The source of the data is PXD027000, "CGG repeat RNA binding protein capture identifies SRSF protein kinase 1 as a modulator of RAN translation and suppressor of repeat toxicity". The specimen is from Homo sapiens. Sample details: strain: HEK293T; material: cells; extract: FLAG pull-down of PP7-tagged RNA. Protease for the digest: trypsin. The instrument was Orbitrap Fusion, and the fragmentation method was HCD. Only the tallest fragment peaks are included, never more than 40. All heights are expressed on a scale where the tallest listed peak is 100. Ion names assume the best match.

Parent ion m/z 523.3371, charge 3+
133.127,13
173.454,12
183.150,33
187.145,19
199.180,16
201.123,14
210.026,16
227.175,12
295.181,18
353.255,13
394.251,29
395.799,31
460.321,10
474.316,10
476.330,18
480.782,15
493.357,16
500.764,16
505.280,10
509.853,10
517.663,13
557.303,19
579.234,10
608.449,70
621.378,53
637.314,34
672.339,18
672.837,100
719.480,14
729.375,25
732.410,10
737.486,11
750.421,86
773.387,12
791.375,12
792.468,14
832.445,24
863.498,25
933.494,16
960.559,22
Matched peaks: y7 = 750.421, b5 = 608.449, y6 = 621.378, y4 = 394.251, y8 = 863.498, y9 = 960.559, y3 = 295.181, b4 = 476.330, internal IL-CO = 199.180, y9++ = 480.782, internal LS = 201.123, precursor-NH3+++ = 517.663, b6++ = 353.255, internal IL = 227.175, b8++ = 474.316, y5-NH3 = 505.280, y7-H2O = 732.410
First choice: R[+6.0201]ILSK[+4.0251]PIEVQVGGR[+6.0201]
Posterior probability: 0.99
Modifications: a heavy SILAC label on R1, a SILAC label on K5 and a heavy SILAC label on R14 | Molecular formula: C56[13C]12H118[2H]4N22O19 | Explained intensity: 47% | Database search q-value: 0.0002 | Residues whose order the peaks leave open: R1-S4, V9-Q10, G12-R14